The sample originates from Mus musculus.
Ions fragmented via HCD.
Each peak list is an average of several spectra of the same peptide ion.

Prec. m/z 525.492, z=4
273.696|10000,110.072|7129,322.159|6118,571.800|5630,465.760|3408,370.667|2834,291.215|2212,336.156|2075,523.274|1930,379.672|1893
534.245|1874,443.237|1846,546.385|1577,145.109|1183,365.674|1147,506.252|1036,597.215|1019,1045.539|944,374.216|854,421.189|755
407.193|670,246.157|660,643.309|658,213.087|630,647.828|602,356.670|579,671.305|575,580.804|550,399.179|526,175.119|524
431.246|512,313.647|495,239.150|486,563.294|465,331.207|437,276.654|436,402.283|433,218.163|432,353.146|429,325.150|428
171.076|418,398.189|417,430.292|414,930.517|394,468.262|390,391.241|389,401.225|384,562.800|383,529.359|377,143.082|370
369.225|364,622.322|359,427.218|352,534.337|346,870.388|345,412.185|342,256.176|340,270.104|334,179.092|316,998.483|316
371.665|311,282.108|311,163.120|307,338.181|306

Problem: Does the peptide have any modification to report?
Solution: Yes, the peptide is modified: an iTRAQ 4-plex tag on the N-terminus, carbamidomethylation on C3, phosphorylation on S9 and an iTRAQ 4-plex tag on K15.

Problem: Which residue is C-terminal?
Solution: K (lysine).

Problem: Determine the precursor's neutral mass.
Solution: Neutral mass: 2097.939 Da; formula: (m/z − 1.00728) × 4.

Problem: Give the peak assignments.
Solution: 291.22 [y1]; 546.39 [y3]; 273.70 [y3 2+]; 331.21 [y4 2+]; 431.25 [y6 2+]; 246.16 [b1]; 374.22 [b2]; 534.25 [b3]; 671.31 [b4]; 336.16 [b4 2+]; 379.67 [b5 2+]; 430.29 [y2-NH3]; 529.36 [y3-NH3]; 930.52 [y7-H3PO4]; 465.76 [y7-H3PO4 2+]; 1045.54 [y8-H3PO4]; 523.27 [y8-H3PO4 2+]; 571.80 [y9-H3PO4 2+]; 622.32 [y10-H3PO4 2+]; 370.67 [b5-H2O 2+]; 421.19 [b6-H2O 2+]; 218.16 [a1]; 506.25 [a3]; 643.31 [a4]; 213.09 [PD internal]; 256.18 [VR internal]; 110.07 [imm. H]; 145.11 [tag ion]

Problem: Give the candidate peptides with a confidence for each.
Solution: [iTRAQ4plex]-TQC[Carbamidomethyl]HSTPDS[Phospho]AEDVRK[iTRAQ4plex] 95%

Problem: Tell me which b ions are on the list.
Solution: b1, b2, b3, b4 and b5.